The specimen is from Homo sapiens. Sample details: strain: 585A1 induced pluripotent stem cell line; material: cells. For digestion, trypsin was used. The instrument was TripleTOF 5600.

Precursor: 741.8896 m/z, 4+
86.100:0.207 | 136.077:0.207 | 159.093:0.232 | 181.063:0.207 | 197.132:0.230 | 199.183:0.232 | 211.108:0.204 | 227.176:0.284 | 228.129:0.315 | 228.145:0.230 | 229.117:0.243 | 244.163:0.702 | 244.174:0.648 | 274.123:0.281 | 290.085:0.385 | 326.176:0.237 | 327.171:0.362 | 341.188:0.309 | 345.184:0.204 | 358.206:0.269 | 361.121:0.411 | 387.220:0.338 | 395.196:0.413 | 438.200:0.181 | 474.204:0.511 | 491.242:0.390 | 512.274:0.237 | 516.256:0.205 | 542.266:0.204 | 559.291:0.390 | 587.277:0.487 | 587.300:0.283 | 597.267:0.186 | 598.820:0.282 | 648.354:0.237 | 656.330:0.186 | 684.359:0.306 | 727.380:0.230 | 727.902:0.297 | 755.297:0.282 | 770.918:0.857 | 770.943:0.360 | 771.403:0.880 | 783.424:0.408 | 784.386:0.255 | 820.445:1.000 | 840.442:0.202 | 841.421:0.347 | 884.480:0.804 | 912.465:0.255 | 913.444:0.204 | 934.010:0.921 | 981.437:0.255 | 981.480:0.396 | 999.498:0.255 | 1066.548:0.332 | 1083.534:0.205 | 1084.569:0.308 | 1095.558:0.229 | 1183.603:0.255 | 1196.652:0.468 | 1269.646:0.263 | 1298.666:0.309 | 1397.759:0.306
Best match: ILC(cam)EAPVESVVQVSGTVISRPAGQENPK, confident
Modifications: carbamidomethylation on C3
Molecular formula: C127H214N36O43S
Backbone bonds with an ion: 15 of 27
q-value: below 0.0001
Measured neutral mass: 2963.529 Da
Peak annotations: 199.18 [a2]; 227.18 [b2]; 244.16 [y2]; 341.19 [y3-NH3]; 358.21 [y3]; 361.12 [internal C(cam)EA]; 474.20 [internal LC(cam)EA]; 512.27 [internal PVESV]; 516.26 [b4]; 559.29 [a5]; 587.28 [b5]; 597.27 [internal PAGQEN]; 598.82 [y11++]; 648.35 [y12++]; 727.38 [y14++]; 770.92 [y15++]; 820.45 [y16++]; 884.48 [y17++]; 912.47 [b8]; 934.01 [y18++]; 981.48 [b9-H2O]; 999.50 [b9]; 1066.55 [y10-NH3]; 1083.53 [y10]; 1196.65 [y11]